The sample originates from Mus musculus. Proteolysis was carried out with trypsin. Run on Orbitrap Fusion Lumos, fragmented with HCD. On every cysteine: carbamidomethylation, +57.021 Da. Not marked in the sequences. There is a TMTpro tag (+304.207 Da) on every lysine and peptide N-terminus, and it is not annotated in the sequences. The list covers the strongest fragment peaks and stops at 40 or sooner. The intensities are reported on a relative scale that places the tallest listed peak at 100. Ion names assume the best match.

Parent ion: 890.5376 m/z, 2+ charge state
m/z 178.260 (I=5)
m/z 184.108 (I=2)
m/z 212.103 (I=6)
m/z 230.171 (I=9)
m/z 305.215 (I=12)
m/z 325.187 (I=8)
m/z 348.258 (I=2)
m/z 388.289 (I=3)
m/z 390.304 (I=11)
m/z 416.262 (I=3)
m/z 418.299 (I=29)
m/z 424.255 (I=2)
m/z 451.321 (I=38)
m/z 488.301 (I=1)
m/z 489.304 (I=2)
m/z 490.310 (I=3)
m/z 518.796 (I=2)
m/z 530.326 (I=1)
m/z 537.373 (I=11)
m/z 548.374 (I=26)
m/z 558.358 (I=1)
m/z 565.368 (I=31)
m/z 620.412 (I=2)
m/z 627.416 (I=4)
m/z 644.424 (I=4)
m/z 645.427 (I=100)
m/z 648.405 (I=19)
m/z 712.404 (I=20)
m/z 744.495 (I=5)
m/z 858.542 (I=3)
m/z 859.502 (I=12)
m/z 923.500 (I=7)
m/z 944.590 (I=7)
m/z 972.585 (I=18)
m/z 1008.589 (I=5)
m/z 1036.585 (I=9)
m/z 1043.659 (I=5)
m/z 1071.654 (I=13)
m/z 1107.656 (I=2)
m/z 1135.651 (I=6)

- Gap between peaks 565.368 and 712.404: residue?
  The separation is 147.036, consistent with methionine (M) with oxidation at residue mass 147.035.

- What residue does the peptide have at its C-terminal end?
  K, that is, lysine.

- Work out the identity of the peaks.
  451.32 is y1+, 548.37 is y2+, 645.43 is y3+, 744.50 is y4+, 418.30 is b1+, 565.37 is b2+, 712.40 is b3+, 923.50 is b5+, 1036.59 is b6+, 1135.65 is b7+, 627.42 is y3-H2O+, 648.41 is b3-CH4SO+, 859.50 is b5-CH4SO+, 972.59 is b6-CH4SO+, 1071.65 is b7-CH4SO+, 390.30 is a1+, 537.37 is a2+, 1008.59 is a6+, 1107.66 is a7+, 858.54 is precursor-CH4SO++, 184.11 is int(PN-CO), 212.10 is int(PN), 325.19 is int(PNL), 424.26 is int(PNLV), 305.22 is whole tag

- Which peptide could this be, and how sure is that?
  1) LFM[Oxidation]PNLVPPK (99%)

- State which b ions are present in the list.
  b1, b2, b3, b5, b6 and b7.

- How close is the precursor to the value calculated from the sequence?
  The deviation from the calculated m/z of 890.5380 is -0.4 ppm.